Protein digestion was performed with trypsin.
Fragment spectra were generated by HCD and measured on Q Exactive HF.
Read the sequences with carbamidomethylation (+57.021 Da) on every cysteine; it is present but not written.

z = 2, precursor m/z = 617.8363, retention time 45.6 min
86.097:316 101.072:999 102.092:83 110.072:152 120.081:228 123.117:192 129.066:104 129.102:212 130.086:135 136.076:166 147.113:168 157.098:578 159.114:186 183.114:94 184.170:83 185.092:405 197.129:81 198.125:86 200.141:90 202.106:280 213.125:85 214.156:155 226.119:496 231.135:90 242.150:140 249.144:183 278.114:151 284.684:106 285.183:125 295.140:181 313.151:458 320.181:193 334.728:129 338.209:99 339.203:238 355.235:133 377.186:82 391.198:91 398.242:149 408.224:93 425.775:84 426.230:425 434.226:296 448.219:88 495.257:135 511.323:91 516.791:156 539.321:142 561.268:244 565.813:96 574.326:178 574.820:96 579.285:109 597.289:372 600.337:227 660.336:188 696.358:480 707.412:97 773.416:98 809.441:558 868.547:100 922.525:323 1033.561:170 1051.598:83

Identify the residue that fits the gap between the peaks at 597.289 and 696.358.
The gap is 99.069, which matches valine (V), residue mass 99.068.

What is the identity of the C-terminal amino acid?
T (threonine).

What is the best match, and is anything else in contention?
- SPQLLVYDAKT [very high]

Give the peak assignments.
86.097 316 Imm-L/I
101.072 999 Imm-Q
102.092 83 n/a
110.072 152 n/a
120.081 228 n/a
123.117 192 n/a
129.066 104 n/a
129.102 212 n/a
130.086 135 n/a
136.076 166 Imm-Y
147.113 168 n/a
157.098 578 a2
159.114 186 n/a
183.114 94 n/a
184.170 83 n/a
185.092 405 b2
197.129 81 n/a
198.125 86 int(PQ-CO)
200.141 90 int(AK)
202.106 280 n/a
213.125 85 n/a
214.156 155 int(QL-CO)
226.119 496 int(PQ)
231.135 90 y2-NH3
242.150 140 int(QL)
249.144 183 n/a
278.114 151 n/a
284.684 106 n/a
285.183 125 n/a
295.140 181 b3-H2O
313.151 458 b3
320.181 193 n/a
334.728 129 n/a
338.209 99 n/a
339.203 238 int(PQL)
355.235 133 int(QLL)
377.186 82 n/a
391.198 91 n/a
398.242 149 n/a
408.224 93 b4-H2O
425.775 84 n/a
426.230 425 n/a
434.226 296 y4
448.219 88 n/a
495.257 135 n/a
511.323 91 a5
516.791 156 y9-H2O 2+
539.321 142 b5
561.268 244 n/a
565.813 96 y10-NH3 2+
574.326 178 y10 2+
574.820 96 n/a
579.285 109 n/a
597.289 372 y5
600.337 227 n/a
660.336 188 n/a
696.358 480 y6
707.412 97 n/a
773.416 98 n/a
809.441 558 y7
868.547 100 n/a
922.525 323 y8
1033.561 170 y9-NH3
1051.598 83 n/a

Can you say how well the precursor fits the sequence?
The m/z calculates to 617.8375, so the error is -2.0 ppm.

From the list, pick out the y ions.
y4, y5, y6, y7, y8 and y10.